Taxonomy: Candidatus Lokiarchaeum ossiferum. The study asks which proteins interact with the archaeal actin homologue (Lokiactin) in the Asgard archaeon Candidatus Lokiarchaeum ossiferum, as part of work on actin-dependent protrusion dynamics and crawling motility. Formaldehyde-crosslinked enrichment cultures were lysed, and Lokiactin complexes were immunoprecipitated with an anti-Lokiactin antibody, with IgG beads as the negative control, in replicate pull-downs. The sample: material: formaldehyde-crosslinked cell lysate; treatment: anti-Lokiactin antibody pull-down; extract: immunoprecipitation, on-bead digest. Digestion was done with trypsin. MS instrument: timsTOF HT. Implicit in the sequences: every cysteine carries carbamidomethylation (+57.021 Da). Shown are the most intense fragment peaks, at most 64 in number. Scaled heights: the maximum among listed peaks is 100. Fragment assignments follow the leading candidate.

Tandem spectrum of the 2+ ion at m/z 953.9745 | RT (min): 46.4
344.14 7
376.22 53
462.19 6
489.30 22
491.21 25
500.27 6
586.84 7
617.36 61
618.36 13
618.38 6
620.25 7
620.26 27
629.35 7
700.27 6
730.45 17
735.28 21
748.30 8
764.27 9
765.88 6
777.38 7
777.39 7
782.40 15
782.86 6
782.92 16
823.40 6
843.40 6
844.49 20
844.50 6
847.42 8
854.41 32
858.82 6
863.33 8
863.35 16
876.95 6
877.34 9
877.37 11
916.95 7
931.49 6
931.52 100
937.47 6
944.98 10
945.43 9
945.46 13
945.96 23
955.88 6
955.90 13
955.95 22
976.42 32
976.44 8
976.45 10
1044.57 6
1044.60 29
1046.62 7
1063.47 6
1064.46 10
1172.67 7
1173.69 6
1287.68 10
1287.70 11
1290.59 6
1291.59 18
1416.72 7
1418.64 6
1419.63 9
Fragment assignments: 376.22 y3 | 489.30 y4 | 617.36 y5 | 730.45 y6 | 844.49 y7 | 931.52 y8 | 1044.60 y9 | 1172.67 y10 | 586.84 y10++ | 1287.68 y11 | 1416.72 y12 | 782.40 y13++ | 344.14 b3 | 491.21 b4 | 620.26 b5 | 735.28 b6 | 863.35 b7 | 976.42 b8 | 1063.47 b9 | 1290.59 b11 | 1418.64 b12 | 944.98 precursor-H2O++ | 945.46 precursor-NH3++ | 945.96 precursor-NH3++ isotope | 1419.63 b12 isotope
Putative IDs:
1. VDEFEDQLSNIQITQK (confidence 99%)
Mods: none; Chemical formula: C82H131N21O31; Error: +1.3 ppm; Bonds covered: 11 of 15; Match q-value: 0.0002; Protein: DNA-directed RNA polymerase subunit Rpo3 (rpo3, A0ABY6HYW1)